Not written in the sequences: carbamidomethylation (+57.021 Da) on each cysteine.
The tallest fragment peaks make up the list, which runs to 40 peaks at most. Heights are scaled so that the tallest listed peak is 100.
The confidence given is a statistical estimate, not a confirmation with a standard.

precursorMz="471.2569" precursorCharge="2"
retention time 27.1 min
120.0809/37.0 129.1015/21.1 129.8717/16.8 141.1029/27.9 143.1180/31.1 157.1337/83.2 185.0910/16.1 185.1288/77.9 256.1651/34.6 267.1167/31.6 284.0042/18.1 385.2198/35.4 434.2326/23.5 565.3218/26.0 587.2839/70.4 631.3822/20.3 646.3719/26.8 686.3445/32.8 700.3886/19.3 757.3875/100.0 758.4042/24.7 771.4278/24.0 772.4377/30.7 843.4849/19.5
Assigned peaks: 385.22 y3 | 587.28 y5 | 686.34 y6 | 757.39 y7 | 185.13 b2 | 256.17 b3 | 157.13 a2
Shortlist:
#1 ALAVSDLN(-nh3)R (prob. 0.70)
#2 something else (prob. 0.30)

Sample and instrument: The sample was obtained from Homo sapiens. Recorded for this sample: material: cell lysate affinity pull-down. The peptides result from digestion with trypsin. Recorded with HCD fragmentation (instrument: Q Exactive Plus).